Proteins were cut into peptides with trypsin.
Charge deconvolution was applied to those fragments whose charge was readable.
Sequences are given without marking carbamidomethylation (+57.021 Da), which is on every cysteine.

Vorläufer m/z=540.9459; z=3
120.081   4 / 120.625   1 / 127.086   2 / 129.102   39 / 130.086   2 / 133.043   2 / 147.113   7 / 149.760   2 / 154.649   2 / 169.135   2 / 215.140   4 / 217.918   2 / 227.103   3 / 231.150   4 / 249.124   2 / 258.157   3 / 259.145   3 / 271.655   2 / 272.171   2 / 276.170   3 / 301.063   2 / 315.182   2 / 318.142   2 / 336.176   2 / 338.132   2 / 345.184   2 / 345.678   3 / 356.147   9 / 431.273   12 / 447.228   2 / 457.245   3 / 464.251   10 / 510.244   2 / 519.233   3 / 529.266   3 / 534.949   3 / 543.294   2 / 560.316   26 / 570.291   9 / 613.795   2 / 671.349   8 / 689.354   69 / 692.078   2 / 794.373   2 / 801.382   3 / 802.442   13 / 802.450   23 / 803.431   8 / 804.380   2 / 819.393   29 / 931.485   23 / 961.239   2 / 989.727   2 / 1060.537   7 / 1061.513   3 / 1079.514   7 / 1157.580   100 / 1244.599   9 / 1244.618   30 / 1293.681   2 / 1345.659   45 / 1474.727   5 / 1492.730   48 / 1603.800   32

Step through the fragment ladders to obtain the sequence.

Precursor at m/z 540.9459 and 3+, hence neutral mass 1619.816 Da.

Reading from the C-terminal end, the y series starts at water plus a proton (19.018):
y1 147.113: +128.095 = K
y3 431.273: +284.160 = perhaps Q + R (order unknown)
y4 560.316: +129.043 = E
y5 689.354: +129.038 = E
y6 802.442: +113.088 = L/I
y7 931.485: +129.043 = E
y8 1060.537: +129.052 = E
y9 1157.580: +97.043 = P
y10 1244.618: +87.038 = S
y11 1345.659: +101.041 = T
y12 1492.730: +147.071 = F
Last y ion to whole peptide (MH+): 128.09 = K

Take a proton (1.007) as the start and read the b series from the N-terminus:
b2 276.170: +275.163 = perhaps F + K (order unknown)
b4 464.251: +188.081 = perhaps G + M, or S + T (order unknown)
b 819.393: +355.142 = an unassigned stretch
b 1061.513: +242.120 = perhaps E + L/I, or K + N, or N + Q (order unknown)
b 1474.727: +413.214 = an unassigned stretch
End of the b ladder to MH+ - H2O: 128.09 = K

Putting the steps together: KFTSPEELEE[gap 284.160]K. This is not a full sequence. L is written for L/I.

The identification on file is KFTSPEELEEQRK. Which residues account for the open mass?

284.160 = QR (calculated 284.160)
The peptide's calculated mass is 1619.816 Da.

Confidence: 99%
Annotated peaks: 147.113 [y1], 431.273 [y3], 560.316 [y4], 689.354 [y5], 345.184 [y5 2+], 802.442 [y6], 931.485 [y7], 1060.537 [y8], 1157.580 [y9], 1244.618 [y10], 1345.659 [y11], 1492.730 [y12], 276.170 [b2], 464.251 [b4], 345.678 [b6 2+], 819.393 [b7], 1061.513 [b9], 1474.727 [b12], 129.102 [y1-H2O], 130.086 [y1-NH3], 271.655 [y4-H2O 2+], 671.349 [y5-H2O], 336.176 [y5-H2O 2+], 457.245 [y7-H2O 2+], 570.291 [y9-H2O 2+], 613.795 [y10-H2O 2+], 258.157 [b2-H2O], 259.145 [b2-NH3], 447.228 [b4-NH3], 543.294 [b5-H2O], 801.382 [b7-H2O], 534.949 [parent-H2O 3+], 227.103 [internal PE], 249.124 [internal FT], 338.132 [internal PEE-H2O], 356.147 [internal PEE], 120.081 [imm. F]